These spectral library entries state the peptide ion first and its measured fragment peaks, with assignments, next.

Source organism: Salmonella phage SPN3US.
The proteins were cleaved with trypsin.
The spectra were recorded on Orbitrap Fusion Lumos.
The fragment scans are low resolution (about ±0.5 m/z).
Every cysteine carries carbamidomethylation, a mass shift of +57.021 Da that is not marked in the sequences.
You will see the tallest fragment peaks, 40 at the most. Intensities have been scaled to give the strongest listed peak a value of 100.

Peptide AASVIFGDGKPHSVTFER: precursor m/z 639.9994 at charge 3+
115.14(22) (a2) / 120.17(20) (immonium F) / 129.09(42) / 143.12(28) (b2) / 147.21(15) /
159.05(17) / 175.16(26) (y1) / 185.21(35) / 186.12(24) / 187.16(23) /
212.13(38) (b3-H2O) / 213.15(14) / 214.15(13) / 230.12(31) (b3) / 231.21(16) /
283.25(26) / 300.26(16) / 301.25(17) (a4) / 311.17(51) (b4-H2O) / 329.21(28) (b4) /
340.25(15) / 371.21(14) / 442.30(14) (b5) / 487.06(30) (y8(2+) or y13-H2O(3+)) / 505.24(21) /
513.40(17) (b11-H2O(2+)) / 527.30(15) / 579.59(25) (y10(2+)) / 608.37(58) / 618.40(14) (a7) /
622.32(19) / 631.48(28) / 665.61(56) (y12(2+)) / 738.63(42) / 739.31(100) (y13(2+)) /
795.72(97) (y14(2+)) / 796.47(16) / 889.02(27) / 972.53(68) (y8) / 973.48(61)
Reliability: very high

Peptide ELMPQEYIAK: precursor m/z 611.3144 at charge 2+
104.15(33) (immonium M) / 110.29(10) / 120.23(21) / 129.22(21) / 130.19(13) /
136.20(10) (immonium Y) / 147.24(19) (y1) / 169.17(12) / 171.22(10) / 175.17(13) /
197.29(28) / 198.22(11) / 214.27(17) / 215.24(97) (a2) / 217.17(12) /
218.21(19) (y2) / 225.14(21) (b2-H2O) / 226.19(26) / 243.22(75) (b2) / 244.19(10) /
355.21(33) / 356.17(14) / 416.27(16) / 424.78(79) (y7(2+)) / 490.23(14) (y8(2+)) /
494.29(18) (y4) / 518.23(37) / 584.38(19) / 593.27(15) / 602.45(22) (precursor-H2O(2+)) /
603.29(11) / 623.31(17) (y5) / 631.30(18) / 733.41(11) (y6-H2O) / 734.41(16) /
751.37(16) (y6) / 848.39(100) (y7) / 849.36(12) (y7 M+1) / 979.45(20) (y8) / 980.45(11) (y8 M+1)
Reliability: very high

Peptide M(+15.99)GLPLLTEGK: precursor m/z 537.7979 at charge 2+
113.14(48) / 120.14(16) (a1) / 129.15(18) (y1-H2O) / 130.14(9) / 136.18(10) /
147.12(14) (y1) / 161.11(42) / 171.16(10) / 173.14(25) / 175.18(12) /
183.29(10) / 187.14(13) (y2-NH3 or b2-H2O) / 189.11(29) / 201.16(15) / 204.18(12) (y2) /
205.14(46) (b2) / 211.21(12) / 215.12(11) / 217.14(11) / 226.18(25) /
254.16(28) / 279.09(9) / 290.20(10) (a3) / 310.21(15) / 318.19(62) (b3) /
324.27(11) / 379.24(13) (y7(2+)) / 434.27(23) (y4) / 468.24(15) / 529.29(12) /
547.30(13) (y5) / 569.27(24) / 704.39(14) / 716.35(20) / 757.42(100) (y7) /
758.35(12) (y7 M+1) / 773.29(80) / 774.28(10) / 860.43(16) / 886.42(38)
Reliability: very high

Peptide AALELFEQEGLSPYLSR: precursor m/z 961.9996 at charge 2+
110.08(33) / 120.15(31) (immonium F) / 129.10(31) / 136.17(43) (immonium Y) / 147.00(37) /
169.11(24) / 175.13(62) (y1) / 187.17(23) / 201.17(31) / 211.20(39) /
215.16(31) / 227.11(30) / 233.11(24) / 243.10(78) / 256.10(59) (b3) /
261.22(27) / 262.14(43) (y2) / 299.17(36) / 314.14(35) / 356.23(28) /
357.20(34) (a4 or y3-H2O) / 358.13(24) / 371.18(24) / 372.15(28) / 375.22(35) (y3) /
385.15(73) (b4) / 390.19(25) / 461.11(28) / 470.29(26) (a5) / 498.29(33) (b5) /
532.28(25) / 635.25(81) (y5) / 722.31(80) (y6) / 746.32(27) (a7) / 892.43(100) (y8) /
918.36(29) / 1021.44(50) (y9) / 1149.45(52) (y10) / 1278.43(41) (y11) / 1425.60(36) (y12)
Reliability: very high